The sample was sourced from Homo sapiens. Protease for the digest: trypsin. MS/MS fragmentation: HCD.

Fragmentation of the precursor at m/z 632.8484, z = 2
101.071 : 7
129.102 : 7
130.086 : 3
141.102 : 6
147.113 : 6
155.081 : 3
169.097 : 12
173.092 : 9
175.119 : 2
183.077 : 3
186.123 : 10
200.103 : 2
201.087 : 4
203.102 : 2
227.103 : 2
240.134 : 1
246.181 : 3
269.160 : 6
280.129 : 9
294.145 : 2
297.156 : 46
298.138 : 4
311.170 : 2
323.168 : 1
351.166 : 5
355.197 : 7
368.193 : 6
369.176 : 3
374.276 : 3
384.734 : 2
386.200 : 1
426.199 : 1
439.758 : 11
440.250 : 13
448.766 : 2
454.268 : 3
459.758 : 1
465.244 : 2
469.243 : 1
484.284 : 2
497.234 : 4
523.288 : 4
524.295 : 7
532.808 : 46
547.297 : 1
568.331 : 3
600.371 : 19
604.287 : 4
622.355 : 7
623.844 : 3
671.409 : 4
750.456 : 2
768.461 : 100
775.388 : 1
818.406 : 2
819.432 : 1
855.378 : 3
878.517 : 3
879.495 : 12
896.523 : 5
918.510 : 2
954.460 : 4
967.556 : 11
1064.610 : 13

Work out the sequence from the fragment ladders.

With a charge of 2+, the precursor at m/z 632.8484 amounts to 1263.682 Da as a neutral molecule.

y series, C-terminal end first, starting from the mass of water plus a proton (19.018):
y1 147.113: +128.095 = K
y2 246.181: +99.068 = V
y3 374.276: +128.095 = K
y5 600.371: +226.095 = perhaps E + P (order unknown)
y6 671.409: +71.038 = A
y7 768.461: +97.052 = P
y8 896.523: +128.062 = Q
y9 967.556: +71.033 = A
y10 1064.610: +97.054 = P
How far from the last y ion to MH+? 200.08 = perhaps A + E (order unknown)

The b ladder begins at 1.007 (a proton) and is read from the N-terminus:
b2 201.087: +200.080 = perhaps A + E (order unknown)
b3 298.138: +97.051 = P
b4 369.176: +71.038 = A
b5 497.234: +128.058 = Q

Result: <200.080>PAQPA<226.095>KVK, incomplete where a mass is shown.

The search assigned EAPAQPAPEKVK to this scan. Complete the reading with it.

200.080: EA, 200.080 by calculation
226.095: PE, 226.095 by calculation
Its calculated mass is 1263.682 Da, and the precursor gives 1263.682.

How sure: confident, 99%
Fragment matches: 147.11 -> y1, 246.18 -> y2, 374.28 -> y3, 600.37 -> y5, 671.41 -> y6, 768.46 -> y7, 384.73 -> y7++, 896.52 -> y8, 448.77 -> y8++, 967.56 -> y9, 484.28 -> y9++, 1064.61 -> y10, 532.81 -> y10++, 568.33 -> y11++, 201.09 -> b2, 298.14 -> b3, 369.18 -> b4, 497.23 -> b5, 129.10 -> y1-H2O, 130.09 -> y1-NH3, 750.46 -> y7-H2O, 878.52 -> y8-H2O, 879.50 -> y8-NH3, 439.76 -> y8-H2O++, 440.25 -> y8-NH3++, 524.30 -> y10-NH3++, 183.08 -> b2-H2O, 280.13 -> b3-H2O, 351.17 -> b4-H2O, 173.09 -> a2, 469.24 -> a5, 623.84 -> prec-H2O++, 141.10 -> int. AP-CO, 169.10 -> int. AP, 200.10 -> int. AQ, 227.10 -> int. PE, 240.13 -> int. APA, 297.16 -> int. PAQ, 355.20 -> int. PEK, 368.19 -> int. APAQ, 454.27 -> int. PEKV, 465.24 -> int. PAQPA, 523.29 -> int. PAPEK, 622.36 -> int. PAPEKV, 101.07 -> immonium Q